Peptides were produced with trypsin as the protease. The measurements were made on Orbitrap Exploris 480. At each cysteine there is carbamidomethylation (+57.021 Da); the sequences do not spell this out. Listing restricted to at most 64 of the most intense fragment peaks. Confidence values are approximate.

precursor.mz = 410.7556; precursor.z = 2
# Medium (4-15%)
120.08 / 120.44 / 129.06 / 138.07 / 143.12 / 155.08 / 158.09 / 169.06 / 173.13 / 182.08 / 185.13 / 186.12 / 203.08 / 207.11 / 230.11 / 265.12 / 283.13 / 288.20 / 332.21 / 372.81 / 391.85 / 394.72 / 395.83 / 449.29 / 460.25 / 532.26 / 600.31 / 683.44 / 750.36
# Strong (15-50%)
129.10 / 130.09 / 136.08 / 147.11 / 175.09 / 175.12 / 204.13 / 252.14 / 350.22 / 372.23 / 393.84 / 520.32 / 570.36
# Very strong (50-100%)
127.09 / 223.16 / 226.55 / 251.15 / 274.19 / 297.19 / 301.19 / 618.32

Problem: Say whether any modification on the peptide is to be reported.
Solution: Modifications to report: none.

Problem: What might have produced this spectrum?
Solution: HLVVAPGK
Confidence in the match: 0.99
Other candidates: none close

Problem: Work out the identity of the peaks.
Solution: 129.10 = y1-H2O; 130.09 = y1-NH3; 147.11 = y1; 186.12 = y2-H2O; 204.13 = y2; 223.16 = a2; 251.15 = b2; 301.19 = y3; 332.21 = b3-H2O; 350.22 = b3; 372.23 = y4; 449.29 = b4; 520.32 = b5; 570.36 = y6; 683.44 = y7

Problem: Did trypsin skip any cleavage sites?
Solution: Zero.

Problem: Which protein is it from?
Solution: Zn-dependent exopeptidase (DAEQUDRAFT_809800, A0A165S329, Daedalea quercina), residues 809 to 816 (not unique: other genes encoding it, 1).